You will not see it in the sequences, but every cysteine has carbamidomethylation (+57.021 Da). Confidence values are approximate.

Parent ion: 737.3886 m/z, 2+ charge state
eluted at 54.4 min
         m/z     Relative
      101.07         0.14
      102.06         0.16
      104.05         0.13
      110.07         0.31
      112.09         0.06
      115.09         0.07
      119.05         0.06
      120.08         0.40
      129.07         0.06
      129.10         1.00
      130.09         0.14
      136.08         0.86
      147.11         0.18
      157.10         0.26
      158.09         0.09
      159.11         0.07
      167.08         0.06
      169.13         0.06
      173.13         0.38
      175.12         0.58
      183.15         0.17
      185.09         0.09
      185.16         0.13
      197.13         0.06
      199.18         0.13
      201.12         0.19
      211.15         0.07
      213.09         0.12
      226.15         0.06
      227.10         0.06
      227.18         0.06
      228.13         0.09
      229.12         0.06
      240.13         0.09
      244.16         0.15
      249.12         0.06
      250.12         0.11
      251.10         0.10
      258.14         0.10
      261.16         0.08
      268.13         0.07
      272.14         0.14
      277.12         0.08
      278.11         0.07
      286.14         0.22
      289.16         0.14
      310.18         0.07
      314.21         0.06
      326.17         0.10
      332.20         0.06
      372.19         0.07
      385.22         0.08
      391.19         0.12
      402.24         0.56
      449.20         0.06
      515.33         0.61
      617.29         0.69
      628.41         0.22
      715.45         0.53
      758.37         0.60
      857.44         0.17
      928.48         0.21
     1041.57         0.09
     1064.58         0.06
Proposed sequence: GVEFLAVPSTYYK, secure
PTMs: none; Chemical formula: C71H104N14O20; Theoretical neutral mass: 1472.7551 Da; Mass error: +5.1 ppm; Bonds covered: 8 of 12; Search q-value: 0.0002; Order taken from the database: G1-V2, P8-Y11
Labelled peaks: 147.11 -> y1 +K; 310.18 -> y2 +Y; 758.37 -> y6; 857.44 -> y7 +V; 928.48 -> y8 +A; 1041.57 -> y9 +L; 157.10 -> b2 +GV; 286.14 -> b3 +E; 130.09 -> y1-NH3; 268.13 -> b3-H2O; 129.10 -> a2; 258.14 -> a3; 332.20 -> int(FLA); 449.20 -> int(PSTY); 102.06 -> Imm-E; 120.08 -> Imm-F; 136.08 -> Imm-Y

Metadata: The digest was prepared with trypsin. The instrument was Q Exactive HF-X.